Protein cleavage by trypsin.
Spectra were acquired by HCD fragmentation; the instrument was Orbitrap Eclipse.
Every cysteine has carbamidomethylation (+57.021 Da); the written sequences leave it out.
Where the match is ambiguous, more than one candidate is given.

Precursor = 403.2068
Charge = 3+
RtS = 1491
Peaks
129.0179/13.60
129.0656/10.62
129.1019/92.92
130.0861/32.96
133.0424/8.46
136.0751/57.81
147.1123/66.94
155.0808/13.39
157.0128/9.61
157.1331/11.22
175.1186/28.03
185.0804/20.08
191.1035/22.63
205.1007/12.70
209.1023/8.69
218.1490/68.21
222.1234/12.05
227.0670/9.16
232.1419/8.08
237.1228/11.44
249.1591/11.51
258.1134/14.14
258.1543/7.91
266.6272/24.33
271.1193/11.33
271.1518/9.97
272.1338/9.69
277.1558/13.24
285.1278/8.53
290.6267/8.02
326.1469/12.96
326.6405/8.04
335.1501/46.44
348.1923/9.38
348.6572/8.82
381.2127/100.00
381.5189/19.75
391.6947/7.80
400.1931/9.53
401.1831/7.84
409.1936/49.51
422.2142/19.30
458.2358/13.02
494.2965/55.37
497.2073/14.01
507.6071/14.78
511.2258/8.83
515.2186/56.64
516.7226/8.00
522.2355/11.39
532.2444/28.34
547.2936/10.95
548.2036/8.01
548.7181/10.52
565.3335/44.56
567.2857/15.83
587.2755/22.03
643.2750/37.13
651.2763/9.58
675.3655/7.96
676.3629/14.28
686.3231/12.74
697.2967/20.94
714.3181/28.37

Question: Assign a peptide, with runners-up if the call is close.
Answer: {"GGREDQALYAK": "secure"}

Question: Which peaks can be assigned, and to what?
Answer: 147.1123 (y1); 218.1490 (y2); 381.2127 (y3); 494.2965 (y4); 565.3335 (y5); 271.1518 (b3); 400.1931 (b4); 515.2186 (b5); 258.1134 (b5²⁺); 643.2750 (b6); 714.3181 (b7); 129.1019 (y1-H2O); 130.0861 (y1-NH3); 676.3629 (y6-NH3); 567.2857 (y10-NH3²⁺); 497.2073 (b5-H2O); 697.2967 (b7-NH3); 348.6572 (b7-H2O²⁺); 686.3231 (a7); 249.1591 (int LY-CO); 277.1558 (int LY); 348.1923 (int ALY); 136.0751 (immonium Y)

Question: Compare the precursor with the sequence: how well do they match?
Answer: The mass error is -0.6 ppm, as the calculated m/z is 403.2070.